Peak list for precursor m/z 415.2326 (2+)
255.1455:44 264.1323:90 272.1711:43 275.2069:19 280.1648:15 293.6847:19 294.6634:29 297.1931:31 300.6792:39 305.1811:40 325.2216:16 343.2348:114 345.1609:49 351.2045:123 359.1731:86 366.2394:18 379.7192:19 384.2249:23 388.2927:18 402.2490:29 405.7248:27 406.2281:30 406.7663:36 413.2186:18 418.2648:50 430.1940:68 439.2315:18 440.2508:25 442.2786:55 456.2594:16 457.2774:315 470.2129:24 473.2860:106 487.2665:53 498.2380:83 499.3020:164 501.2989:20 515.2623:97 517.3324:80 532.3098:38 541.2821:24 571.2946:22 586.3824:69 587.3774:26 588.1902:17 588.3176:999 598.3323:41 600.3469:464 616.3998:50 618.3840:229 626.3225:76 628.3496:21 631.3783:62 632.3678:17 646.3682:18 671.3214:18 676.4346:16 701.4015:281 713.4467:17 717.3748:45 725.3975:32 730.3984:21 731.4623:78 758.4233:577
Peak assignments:
ion	m/z
y3 +VPK	343.2348
y4 +N	457.2774
y5 +M	588.3176
y5 2+	294.6634
y6 +L	701.4015
y6 2+	351.2045
y7 +G	758.4233
y7 2+	379.7192
y3-H2O	325.2216
y4-NH3	440.2508
y5-NH3	571.2946
p-H2O 2+	406.2281
internal MNV	345.1609
internal LMN	359.1731
Ranked matches:
1. AGLMNVPK	0.95
Modified residues: none; Bonds covered: 5 of 7; Protein: MotA/TolQ/ExbB proton channel family protein (MXAN_6862, Q1CX94); Location: 103-110
Further peaks fit a co-eluting peptide: GRDTPVVVLSAK [z=3] - y3 305.1811, y4 418.2648, y5 517.3324, y6 616.3998, b6 626.3225, b7 725.3975

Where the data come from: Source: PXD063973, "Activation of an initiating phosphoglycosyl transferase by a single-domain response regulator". Taxon: Myxococcus xanthus DK 1622. The sample: strain: DK1622 background; material: cells. The digestion used trypsin. MS instrument: Orbitrap Exploris 480 | fragmentation: HCD.